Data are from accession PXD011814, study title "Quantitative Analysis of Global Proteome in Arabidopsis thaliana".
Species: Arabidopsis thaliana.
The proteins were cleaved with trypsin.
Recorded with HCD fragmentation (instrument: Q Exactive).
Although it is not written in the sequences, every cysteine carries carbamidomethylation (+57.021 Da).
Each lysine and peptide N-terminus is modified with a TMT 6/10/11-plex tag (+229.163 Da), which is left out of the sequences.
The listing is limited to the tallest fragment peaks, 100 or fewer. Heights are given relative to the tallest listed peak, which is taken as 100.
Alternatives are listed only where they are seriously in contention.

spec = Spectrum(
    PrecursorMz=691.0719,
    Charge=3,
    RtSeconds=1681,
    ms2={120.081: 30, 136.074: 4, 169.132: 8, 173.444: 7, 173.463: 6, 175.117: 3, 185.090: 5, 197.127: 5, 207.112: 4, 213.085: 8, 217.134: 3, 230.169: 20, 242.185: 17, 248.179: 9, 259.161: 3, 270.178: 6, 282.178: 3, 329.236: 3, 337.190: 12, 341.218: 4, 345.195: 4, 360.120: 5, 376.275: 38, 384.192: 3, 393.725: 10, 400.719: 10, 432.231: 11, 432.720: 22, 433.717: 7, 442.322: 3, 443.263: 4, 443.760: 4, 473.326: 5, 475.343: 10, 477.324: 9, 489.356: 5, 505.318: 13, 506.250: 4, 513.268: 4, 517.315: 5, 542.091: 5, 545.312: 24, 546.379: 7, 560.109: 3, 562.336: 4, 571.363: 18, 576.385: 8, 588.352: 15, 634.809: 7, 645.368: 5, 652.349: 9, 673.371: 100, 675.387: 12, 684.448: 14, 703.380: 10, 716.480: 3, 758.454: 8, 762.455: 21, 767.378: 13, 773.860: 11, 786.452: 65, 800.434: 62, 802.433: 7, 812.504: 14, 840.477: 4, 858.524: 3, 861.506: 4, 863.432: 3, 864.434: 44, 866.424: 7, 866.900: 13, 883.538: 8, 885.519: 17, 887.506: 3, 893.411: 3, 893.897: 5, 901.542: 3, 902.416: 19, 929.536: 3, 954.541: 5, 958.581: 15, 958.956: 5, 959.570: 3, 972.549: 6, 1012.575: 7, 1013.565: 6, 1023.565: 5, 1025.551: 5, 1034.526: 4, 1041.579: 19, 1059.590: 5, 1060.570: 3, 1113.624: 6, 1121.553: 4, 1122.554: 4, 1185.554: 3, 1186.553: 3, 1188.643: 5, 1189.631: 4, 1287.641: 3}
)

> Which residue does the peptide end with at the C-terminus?
Lysine, i.e. K.

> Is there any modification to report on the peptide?
No reportable modification.

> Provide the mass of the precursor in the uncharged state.
It is 2070.194 Da, since (m/z − 1.00728) × 3 gives that value.

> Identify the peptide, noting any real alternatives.
VIEIQAETPVSEAVK (confidence 0.99)

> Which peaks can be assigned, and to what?
230.17 (intact tag), 329.24 (b1), 376.28 (y1), 442.32 (b2), 475.34 (y2), 546.38 (y3), 571.36 (b3), 684.45 (b4), 762.46 (y5), 812.50 (b5), 883.54 (b6), 958.58 (y7), 1012.58 (b7), 1113.62 (b8)
Another precursor seems to contribute: DSIQIVSSFPDM[+15.9949]EK (3+, m/z 690.70): 432.23 (b2), 505.32 (y2), 545.31 (b3), 652.35 (y3), 673.37 (b4), 767.38 (y4), 786.45 (b5), 864.43 (y5), 885.52 (b6), 972.55 (b7), 1059.59 (b8)